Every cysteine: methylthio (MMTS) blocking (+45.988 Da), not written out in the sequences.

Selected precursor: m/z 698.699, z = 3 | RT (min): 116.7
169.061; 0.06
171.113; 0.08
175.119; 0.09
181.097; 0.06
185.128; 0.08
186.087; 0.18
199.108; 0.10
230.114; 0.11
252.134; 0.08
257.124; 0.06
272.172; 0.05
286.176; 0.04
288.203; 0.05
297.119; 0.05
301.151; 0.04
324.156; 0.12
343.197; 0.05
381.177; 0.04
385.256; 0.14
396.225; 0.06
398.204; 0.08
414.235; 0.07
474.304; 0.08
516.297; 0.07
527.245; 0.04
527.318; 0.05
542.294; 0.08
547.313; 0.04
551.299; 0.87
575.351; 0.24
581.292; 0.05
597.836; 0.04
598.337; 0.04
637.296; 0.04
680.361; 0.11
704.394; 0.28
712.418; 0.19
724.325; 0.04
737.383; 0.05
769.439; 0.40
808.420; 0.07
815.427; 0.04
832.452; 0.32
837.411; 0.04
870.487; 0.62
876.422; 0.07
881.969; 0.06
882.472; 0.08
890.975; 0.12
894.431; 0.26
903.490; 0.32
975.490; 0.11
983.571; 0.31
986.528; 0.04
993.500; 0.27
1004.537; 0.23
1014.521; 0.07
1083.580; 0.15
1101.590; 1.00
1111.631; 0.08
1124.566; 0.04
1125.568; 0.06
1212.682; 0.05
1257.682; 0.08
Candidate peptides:
1. GQAGPPESLGVPTAQETSVLR (near certain, 99%)
Modifications: none
Calculated monoisotopic mass: 2093.0753 Da
Share of listed intensity explained: 68%
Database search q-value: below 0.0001
Fragment annotation: 169.061: b2-NH3, 171.113: internal-LG, 175.119: y1, 181.097: internal-PT-H2O, 186.087: b2, 199.108: internal-PT, 252.134: internal-GPP, 257.124: b3, 288.203: y2, 297.119: b4-NH3, 301.151: internal-TAQ, 324.156: internal-PPE, 381.177: internal-GPPE, 398.204: internal-PTAQ, 474.304: y4, 527.245: internal-PTAQE, 542.294: y10-H2O^2, 551.299: y10^2, 575.351: y5, 581.292: internal-PPESLG, 637.296: b7, 704.394: y6, 724.325: b8, 815.427: y7-NH3, 832.452: y7, 837.411: b9, 876.422: b10-H2O, 881.969: y17-H2O^2, 882.472: y17-H2O^2 isotope, 890.975: y17^2, 894.431: b10, 903.490: y8, 975.490: b11-H2O, 986.528: y9-H2O, 993.500: b11, 1004.537: y9, 1083.580: y10-H2O, 1101.590: y10, 1257.682: y12

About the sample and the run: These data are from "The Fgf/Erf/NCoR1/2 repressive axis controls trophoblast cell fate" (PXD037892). The sample analysed here came from Mus musculus. The sample: strain: TSGFP trophoblast stem cell line; material: trophoblast stem cells; genotype: Tbl1x-3xFlag overexpression; treatment: PD0325901; dose: 3 µM; extract: anti-FLAG co-immunoprecipitation of nuclear extract, on-bead digest; method: Orbitrap Fusion Lumos. Protease used: trypsin. Peptides were fragmented with HCD.